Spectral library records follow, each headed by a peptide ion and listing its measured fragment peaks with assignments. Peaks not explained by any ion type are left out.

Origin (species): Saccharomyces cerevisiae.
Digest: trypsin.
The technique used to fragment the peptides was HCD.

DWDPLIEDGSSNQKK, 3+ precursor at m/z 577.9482
{129.10, 55%}[y1-H2O] {147.11, 33%}[y1] {159.09, 23%}[imm(W)] {274.12, 100%}[a2] {284.10, 20%}[b2-H2O] {302.12, 31%}[b2] {326.17, 37%}[DPL internal] {658.35, 34%}[y12++]
{748.39, 35%}[y7] {863.43, 39%}[y8] {992.47, 64%}[y9] {1105.55, 42%}[y10]
Certainty: confident, 99%

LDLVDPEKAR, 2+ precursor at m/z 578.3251
{102.06, 14%}[imm(E)] {175.12, 41%}[y1] {201.12, 30%}[a2] {229.12, 20%}[b2] {300.68, 12%}[y5++] {342.21, 17%}[b3] {464.27, 13%}[y8++] {600.35, 100%}[y5]
{715.37, 40%}[y6] {814.44, 23%}[y7] {1042.56, 12%}[y9]
Certainty: confident, 99%